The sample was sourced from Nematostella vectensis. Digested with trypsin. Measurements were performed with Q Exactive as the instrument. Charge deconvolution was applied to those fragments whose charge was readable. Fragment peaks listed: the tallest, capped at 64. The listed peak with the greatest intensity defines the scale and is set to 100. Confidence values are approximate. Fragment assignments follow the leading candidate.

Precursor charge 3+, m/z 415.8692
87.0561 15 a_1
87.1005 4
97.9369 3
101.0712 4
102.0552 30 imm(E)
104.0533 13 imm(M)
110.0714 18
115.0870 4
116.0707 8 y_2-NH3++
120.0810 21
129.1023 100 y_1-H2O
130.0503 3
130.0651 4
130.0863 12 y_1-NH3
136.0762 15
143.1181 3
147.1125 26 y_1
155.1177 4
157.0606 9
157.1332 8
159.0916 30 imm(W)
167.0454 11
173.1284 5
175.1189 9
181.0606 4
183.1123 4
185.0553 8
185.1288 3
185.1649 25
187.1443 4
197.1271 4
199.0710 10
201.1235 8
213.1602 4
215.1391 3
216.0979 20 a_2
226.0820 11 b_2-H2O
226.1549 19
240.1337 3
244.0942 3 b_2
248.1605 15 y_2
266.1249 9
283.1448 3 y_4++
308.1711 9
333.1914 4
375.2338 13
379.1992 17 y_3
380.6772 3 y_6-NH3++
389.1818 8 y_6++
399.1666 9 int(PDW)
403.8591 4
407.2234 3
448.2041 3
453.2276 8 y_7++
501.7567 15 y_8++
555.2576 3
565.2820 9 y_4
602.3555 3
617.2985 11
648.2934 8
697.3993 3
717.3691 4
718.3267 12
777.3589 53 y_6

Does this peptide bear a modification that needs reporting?
No.

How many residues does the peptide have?
Residues: 10.

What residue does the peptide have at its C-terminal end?
K (lysine).

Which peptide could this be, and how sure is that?
NEPKPDWMTK, near certain

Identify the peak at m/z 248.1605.
That's y_2 at m/z 248.1605, in other words the last 2 residues (TK), charge 1+.

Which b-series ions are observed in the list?
b2.

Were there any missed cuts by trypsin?
There are none.

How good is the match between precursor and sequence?
The calculated m/z is 415.8693, so the error is -0.2 ppm.